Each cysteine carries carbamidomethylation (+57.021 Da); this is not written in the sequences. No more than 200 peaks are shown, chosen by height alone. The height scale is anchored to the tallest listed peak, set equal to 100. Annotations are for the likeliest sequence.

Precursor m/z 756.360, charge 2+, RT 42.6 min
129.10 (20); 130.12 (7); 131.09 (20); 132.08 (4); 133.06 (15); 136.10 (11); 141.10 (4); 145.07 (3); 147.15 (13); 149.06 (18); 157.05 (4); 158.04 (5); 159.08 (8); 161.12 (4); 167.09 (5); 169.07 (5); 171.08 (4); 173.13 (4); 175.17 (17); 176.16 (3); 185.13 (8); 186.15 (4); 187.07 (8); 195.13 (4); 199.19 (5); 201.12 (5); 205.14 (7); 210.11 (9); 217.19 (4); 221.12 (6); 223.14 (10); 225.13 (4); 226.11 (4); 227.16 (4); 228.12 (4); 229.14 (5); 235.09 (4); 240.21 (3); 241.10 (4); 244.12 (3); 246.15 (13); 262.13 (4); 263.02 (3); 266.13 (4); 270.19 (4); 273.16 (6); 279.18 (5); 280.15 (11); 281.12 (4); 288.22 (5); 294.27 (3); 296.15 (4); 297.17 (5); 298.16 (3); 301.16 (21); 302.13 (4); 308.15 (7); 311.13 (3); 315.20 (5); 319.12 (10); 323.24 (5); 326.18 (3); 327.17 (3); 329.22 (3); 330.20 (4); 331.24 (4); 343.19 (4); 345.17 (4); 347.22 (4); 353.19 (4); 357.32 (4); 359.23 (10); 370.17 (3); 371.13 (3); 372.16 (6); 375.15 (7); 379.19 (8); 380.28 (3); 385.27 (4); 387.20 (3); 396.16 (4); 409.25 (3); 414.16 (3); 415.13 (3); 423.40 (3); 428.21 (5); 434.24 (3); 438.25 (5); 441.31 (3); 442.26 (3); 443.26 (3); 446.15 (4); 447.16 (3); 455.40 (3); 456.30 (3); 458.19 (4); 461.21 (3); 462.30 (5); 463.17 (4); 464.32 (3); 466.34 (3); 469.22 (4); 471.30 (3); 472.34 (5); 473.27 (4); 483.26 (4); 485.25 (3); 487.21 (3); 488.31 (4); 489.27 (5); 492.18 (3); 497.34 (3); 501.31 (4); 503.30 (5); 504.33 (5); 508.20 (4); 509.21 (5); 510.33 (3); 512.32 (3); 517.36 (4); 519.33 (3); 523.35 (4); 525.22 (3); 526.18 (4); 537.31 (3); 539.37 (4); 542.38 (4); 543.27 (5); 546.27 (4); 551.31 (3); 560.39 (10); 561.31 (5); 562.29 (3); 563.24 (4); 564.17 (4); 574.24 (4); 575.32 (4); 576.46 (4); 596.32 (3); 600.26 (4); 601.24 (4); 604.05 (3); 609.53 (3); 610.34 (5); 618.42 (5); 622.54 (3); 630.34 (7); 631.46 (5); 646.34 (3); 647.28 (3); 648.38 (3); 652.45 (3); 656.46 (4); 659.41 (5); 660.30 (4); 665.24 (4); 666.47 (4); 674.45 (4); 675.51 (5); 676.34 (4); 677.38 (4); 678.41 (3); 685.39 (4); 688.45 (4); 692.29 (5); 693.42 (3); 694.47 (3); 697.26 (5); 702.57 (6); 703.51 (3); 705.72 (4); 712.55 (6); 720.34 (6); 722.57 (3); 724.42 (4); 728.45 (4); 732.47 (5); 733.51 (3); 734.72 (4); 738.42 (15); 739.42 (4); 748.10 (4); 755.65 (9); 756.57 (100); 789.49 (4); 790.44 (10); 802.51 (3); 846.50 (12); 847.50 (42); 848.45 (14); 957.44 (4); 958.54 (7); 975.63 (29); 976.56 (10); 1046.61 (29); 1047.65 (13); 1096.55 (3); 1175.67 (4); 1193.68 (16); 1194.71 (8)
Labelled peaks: 175.17 [y1 +R], 246.15 [y2 +A], 359.23 [y3 +I], 472.34 [y4 +L], 630.34 [y6 +SA], 790.44 [y7 +C], 847.50 [y8 +G], 975.63 [y9 +Q], 1046.61 [y10 +A], 1193.68 [y11 +F], 159.08 [b2 +GT], 319.12 [b3 +C], 537.31 [b5 +FA], 665.24 [b6 +Q], 229.14 [y2-NH3], 455.40 [y4-NH3], 141.10 [b2-H2O], 301.16 [b3-H2O], 519.33 [b5-H2O], 647.28 [b6-H2O], 131.09 [a2], 438.25 [a4], 509.21 [a5], 848.45 [y8 isotope], 976.56 [y9 isotope], 1047.65 [y10 isotope], 1194.71 [y11 isotope]
Putative IDs:
1) GTCFAQGCSALIAR, 99%
Mods: only the fixed ones | Explained intensity: 26% | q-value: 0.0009 | Protein: Uncharacterized protein (Tb11.02.0220, Q386P8) | Taxon: Trypanosoma brucei | Order not fixed by the main ion series: G1-T2, S9-A10

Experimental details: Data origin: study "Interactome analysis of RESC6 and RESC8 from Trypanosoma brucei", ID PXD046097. The analysed material came from Trypanosoma brucei. Experimental condition: strain: procyclic form 29-13; material: mitochondrial extract; extract: streptavidin pulldown of biotinylated proteins; genotype: RESC8-TurboID, RESC14 RNAi. The digest was prepared with trypsin. The peptide ions were fragmented by HCD; the mass spectrometer was Orbitrap Fusion Lumos. MS2 resolution: low (0.5 m/z tolerance).